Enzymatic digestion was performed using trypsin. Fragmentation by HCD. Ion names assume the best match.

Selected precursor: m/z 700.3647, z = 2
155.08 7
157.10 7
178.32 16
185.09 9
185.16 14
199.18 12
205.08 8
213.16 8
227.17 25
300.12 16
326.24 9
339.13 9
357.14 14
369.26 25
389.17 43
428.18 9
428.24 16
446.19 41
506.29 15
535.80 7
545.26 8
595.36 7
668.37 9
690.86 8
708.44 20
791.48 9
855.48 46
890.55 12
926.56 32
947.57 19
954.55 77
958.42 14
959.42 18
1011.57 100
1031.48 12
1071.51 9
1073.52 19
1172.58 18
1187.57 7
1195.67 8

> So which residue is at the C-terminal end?
Alanine, symbol A.

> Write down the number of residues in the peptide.
13 amino acid residues.

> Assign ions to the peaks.
y2+ = 205.08; y4+ = 389.17; y5+ = 446.19; y6+ = 545.26; y10+ = 1031.48; y11+ = 1187.57; b2+ = 213.16; b3+ = 369.26; b5+ = 595.36; b6+ = 708.44; b7+ = 855.48; b7++ = 428.24; b8+ = 954.55; b9+ = 1011.57; b9++ = 506.29; b11+ = 1195.67; y5-H2O+ = 428.18; b7-CH4SO+ = 791.48; b8-CH4SO+ = 890.55; b9-CH4SO+ = 947.57; a2+ = 185.16; a8+ = 926.56; internal GP = 155.08; internal VG = 157.10; internal PS = 185.09; internal PSD = 300.12; internal GPSD = 357.14

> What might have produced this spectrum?
LVRPELM(+15.99)VGPSDA
How sure: 99%
Close rivals: n/a